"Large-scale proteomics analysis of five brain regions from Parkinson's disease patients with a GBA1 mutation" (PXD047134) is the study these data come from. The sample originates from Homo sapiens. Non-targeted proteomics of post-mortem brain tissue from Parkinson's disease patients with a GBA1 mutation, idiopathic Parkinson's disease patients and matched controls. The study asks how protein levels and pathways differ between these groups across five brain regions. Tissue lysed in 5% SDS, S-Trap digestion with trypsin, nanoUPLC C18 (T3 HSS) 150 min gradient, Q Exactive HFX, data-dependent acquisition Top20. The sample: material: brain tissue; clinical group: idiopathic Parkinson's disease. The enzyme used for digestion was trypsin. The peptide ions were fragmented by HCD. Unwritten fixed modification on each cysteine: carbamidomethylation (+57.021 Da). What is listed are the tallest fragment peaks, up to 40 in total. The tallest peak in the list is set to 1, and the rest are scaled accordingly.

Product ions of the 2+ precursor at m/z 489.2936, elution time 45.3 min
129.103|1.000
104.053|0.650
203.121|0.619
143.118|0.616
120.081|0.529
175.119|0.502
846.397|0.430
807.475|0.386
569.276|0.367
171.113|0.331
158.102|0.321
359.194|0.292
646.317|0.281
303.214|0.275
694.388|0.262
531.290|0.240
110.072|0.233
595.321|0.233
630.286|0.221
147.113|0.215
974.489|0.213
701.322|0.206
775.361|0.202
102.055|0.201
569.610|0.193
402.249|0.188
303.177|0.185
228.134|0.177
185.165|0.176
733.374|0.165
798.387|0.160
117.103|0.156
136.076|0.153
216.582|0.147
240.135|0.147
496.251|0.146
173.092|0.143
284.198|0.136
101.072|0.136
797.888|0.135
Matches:
* AVLVVHPDK | 0.99
Theoretical neutral mass: 976.5706 Da
Precursor mass error: +2.1 ppm
Matched intensity: 34%
Backbone bonds with an ion: 6 of 8
Protein's organism: Homo sapiens
Observed mass: 976.573 Da
Identified fragments:
129.103|1.000 "y1-H2O"
104.053|0.650 "none"
203.121|0.619 "none"
143.118|0.616 "a2"
120.081|0.529 "none"
175.119|0.502 "none"
846.397|0.430 "none"
807.475|0.386 "y7"
569.276|0.367 "none"
171.113|0.331 "b2"
158.102|0.321 "none"
359.194|0.292 "y3"
646.317|0.281 "none"
303.214|0.275 "none"
694.388|0.262 "y6"
531.290|0.240 "none"
110.072|0.233 "immonium H"
595.321|0.233 "y5"
630.286|0.221 "none"
147.113|0.215 "y1"
974.489|0.213 "none"
701.322|0.206 "none"
775.361|0.202 "none"
102.055|0.201 "none"
569.610|0.193 "none"
402.249|0.188 "none"
303.177|0.185 "none"
228.134|0.177 "none"
185.165|0.176 "none"
733.374|0.165 "none"
798.387|0.160 "none"
117.103|0.156 "none"
136.076|0.153 "none"
216.582|0.147 "none"
240.135|0.147 "none"
496.251|0.146 "y4"
173.092|0.143 "none"
284.198|0.136 "b3"
101.072|0.136 "none"
797.888|0.135 "none"